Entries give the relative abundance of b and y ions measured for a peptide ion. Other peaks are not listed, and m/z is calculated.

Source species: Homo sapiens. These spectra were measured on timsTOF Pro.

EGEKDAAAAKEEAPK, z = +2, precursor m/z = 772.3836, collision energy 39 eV
315.203	54	y3
316.114	100	b3
444.209	73	b4
444.245	41	y4
559.236	74	b5
573.288	14	y5
630.273	32	b6
701.310	81	b7
701.383	91	y6
772.347	65	b8
772.420	41	y7
843.457	30	y8
914.494	72	y9
985.531	31	y10
1100.558	36	y11
1229.564	28	b12
1300.602	14	b13

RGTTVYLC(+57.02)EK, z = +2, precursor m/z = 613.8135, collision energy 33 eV
214.130	5	b2
276.155	15	y2
416.225	30	b4
436.186	30	y3
515.294	62	b5
549.270	16	y4
678.357	34	b6
712.333	17	y5
791.441	100	b7
951.472	37	b8
1070.519	22	y9
1080.514	12	b9

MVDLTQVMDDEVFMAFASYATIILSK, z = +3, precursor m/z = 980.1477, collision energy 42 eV
231.116	100	b2
234.145	94	y2
347.229	22	y3
459.227	44	b4
460.313	26	y4
560.275	68	b5
573.397	86	y5
674.445	73	y6
688.333	39	b6
708.384	65	y13 2+
745.482	69	y7
787.402	57	b7
908.545	25	y8
918.442	37	b8
995.577	74	y9
1066.614	28	y10
1213.683	30	y11
1284.720	40	y12
1415.760	11	y13

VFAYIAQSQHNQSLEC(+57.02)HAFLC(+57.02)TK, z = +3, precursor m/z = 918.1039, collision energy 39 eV
247.144	93	b2
318.181	62	b3
408.191	41	y3
521.275	34	y4
594.329	74	b5
665.366	43	b6
683.318	100	y11 2+
739.381	31	y6
804.369	50	y13 2+
876.440	53	y7
980.444	31	y16 2+
1079.991	92	y18 2+
1136.534	68	y19 2+
1253.076	34	b21 2+
1278.597	14	y10
1327.118	30	y22 2+

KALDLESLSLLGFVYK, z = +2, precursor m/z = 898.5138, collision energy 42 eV
310.176	36	y2
313.223	16	b3
409.245	39	y3
428.250	46	b4
541.334	64	b5
556.313	52	y4
613.334	30	y5
670.377	100	b6
726.419	16	y6
757.409	64	b7
839.503	97	y7
870.493	68	b8
926.535	16	y8
1070.609	62	b10
1126.651	75	y10
1240.715	46	b12
1255.693	77	y11

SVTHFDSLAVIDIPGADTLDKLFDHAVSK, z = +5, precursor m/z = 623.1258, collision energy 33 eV
234.145	33	y2
333.213	99	y3
404.250	75	y4
425.214	80	b4
458.748	37	y8 2+
522.795	49	y9 2+
529.269	79	b10 2+
541.309	49	y5
572.283	49	b5
580.309	100	y10 2+
656.336	58	y6
687.310	32	b6
687.375	53	y12 2+
744.888	52	y13 2+
774.342	99	b7
803.405	91	y7
808.918	77	y15 2+
857.444	30	y16 2+
887.426	95	b8
916.489	37	y8
920.460	32	b18 2+
958.463	47	b9
977.002	28	b19 2+
1044.584	17	y9
1057.531	12	b10
1373.742	27	y12

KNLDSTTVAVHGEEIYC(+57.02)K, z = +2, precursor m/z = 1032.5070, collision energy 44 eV
307.143	29	y2
470.207	63	y3
471.256	100	b4
558.288	65	b5
583.291	70	y4
659.336	61	b6
760.384	51	b7
859.452	32	b8
898.398	13	y7
930.489	56	b9
1029.557	57	b10
1035.456	13	y8
1166.616	29	b11
1205.562	38	y10

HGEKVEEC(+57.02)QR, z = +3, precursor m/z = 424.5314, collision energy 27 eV
195.088	23	b2
276.150	33	b5 2+
303.178	21	y2
324.130	39	b3
452.225	32	b4
463.208	100	y3
474.732	4	y7 2+
549.238	13	b9 2+
592.251	46	y4
680.336	9	b6
721.293	55	y5
820.362	9	y6
948.457	24	y7
969.409	14	b8

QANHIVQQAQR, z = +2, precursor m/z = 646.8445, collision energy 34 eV
314.146	75	b3
451.205	78	b4
502.273	46	y4
564.289	100	b5
630.332	34	y5
663.357	15	b6
729.400	80	y6
791.416	34	b7
842.484	35	y7
919.474	78	b8
979.543	74	y8

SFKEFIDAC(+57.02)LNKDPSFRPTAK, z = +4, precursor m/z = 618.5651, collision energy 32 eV
218.150	68	y2
363.203	22	b3
416.250	33	y4
434.216	78	b7 2+
452.256	98	y8 2+
469.735	100	b8 2+
492.245	67	b4
509.769	33	y9 2+
572.352	40	y5
573.817	36	y10 2+
630.838	82	y11 2+
639.314	48	b5
687.380	81	y12 2+
719.420	53	y6
752.398	8	b6
767.396	38	y13 2+
784.874	29	b13 2+
802.914	48	y14 2+
806.452	31	y7
833.401	53	b14 2+
860.428	53	y15 2+
867.425	9	b7
903.505	47	y8
916.970	40	y16 2+
938.462	9	b8
990.504	20	y17 2+
1018.532	37	y9
1055.025	26	y18 2+
1146.627	8	y10

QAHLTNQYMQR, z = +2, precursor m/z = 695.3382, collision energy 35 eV
303.178	40	y2
337.162	85	b3
434.218	28	y3
450.246	7	b4
551.294	35	b5
597.281	47	y4
665.337	38	b6
725.340	65	y5
793.395	18	b7
839.383	54	y6
940.431	100	y7
1053.515	33	y8
1087.499	25	b9
1190.573	18	y9

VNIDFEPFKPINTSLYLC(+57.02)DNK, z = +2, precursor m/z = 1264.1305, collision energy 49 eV
442.230	100	b4
536.213	59	y4
718.341	84	b6
812.361	36	y6
1340.651	41	y11